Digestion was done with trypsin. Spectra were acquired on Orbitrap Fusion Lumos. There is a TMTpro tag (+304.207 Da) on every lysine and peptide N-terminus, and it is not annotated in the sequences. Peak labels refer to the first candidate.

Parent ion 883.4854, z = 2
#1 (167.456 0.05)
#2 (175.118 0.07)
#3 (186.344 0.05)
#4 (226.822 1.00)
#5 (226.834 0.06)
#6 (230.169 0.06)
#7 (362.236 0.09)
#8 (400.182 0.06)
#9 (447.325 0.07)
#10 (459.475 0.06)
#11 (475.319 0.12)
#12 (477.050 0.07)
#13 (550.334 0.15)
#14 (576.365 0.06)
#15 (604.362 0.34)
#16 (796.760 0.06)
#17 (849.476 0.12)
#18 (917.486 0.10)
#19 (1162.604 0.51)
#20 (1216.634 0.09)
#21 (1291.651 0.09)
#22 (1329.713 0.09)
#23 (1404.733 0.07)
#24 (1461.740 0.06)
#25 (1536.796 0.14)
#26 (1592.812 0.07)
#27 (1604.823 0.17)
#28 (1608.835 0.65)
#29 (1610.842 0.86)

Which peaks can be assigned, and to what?
175.118 y1 +R; 550.334 y4 +LVY; 849.476 y7 +LGE; 1162.604 y10 +PSE; 1291.651 y11 +E; 1404.733 y12 +L; 362.236 b1 +G; 475.319 b2 +L; 604.362 b3 +E; 917.486 b6 +PSE; 1216.634 b9 +LGE; 1329.713 b10 +L; 447.325 a2; 576.365 a3

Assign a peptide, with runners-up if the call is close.
GLEPSELGELVYR [0.99]

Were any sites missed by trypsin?
Missed sites: 0.

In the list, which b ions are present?
b1, b2, b3, b6, b9 and b10.